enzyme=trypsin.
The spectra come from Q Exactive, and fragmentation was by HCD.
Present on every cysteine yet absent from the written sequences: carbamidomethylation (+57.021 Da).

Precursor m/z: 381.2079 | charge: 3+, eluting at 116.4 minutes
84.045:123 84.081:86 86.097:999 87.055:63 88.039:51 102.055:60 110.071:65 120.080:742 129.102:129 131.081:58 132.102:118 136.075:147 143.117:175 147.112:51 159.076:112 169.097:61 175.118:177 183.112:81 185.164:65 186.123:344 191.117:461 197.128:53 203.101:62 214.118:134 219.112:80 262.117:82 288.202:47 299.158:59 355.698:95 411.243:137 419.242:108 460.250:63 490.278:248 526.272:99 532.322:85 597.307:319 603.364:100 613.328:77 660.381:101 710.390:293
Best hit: AFNVIADHVR [confident]
PTMs: none; Formula: C51H80N16O14; Calculated monoisotopic mass: 1140.6040 Da; Mass error: -1.9 ppm; Bond coverage: 6 of 9; Order taken from the database: A1-F2, N3-V4, H8-V9
Peaks accounted for: 86.097 L/I immonium; 120.080 F immonium; 191.117 a2; 186.123 int. NV-CO; 597.307 y5; 710.390 y6; 175.118 y1; 411.243 y3; 214.118 int. NV; 526.272 y4; 355.698 y6++; 262.117 int. FN; 219.112 b2; 110.071 H immonium; 87.055 N immonium; 299.158 y5++; 88.039 D immonium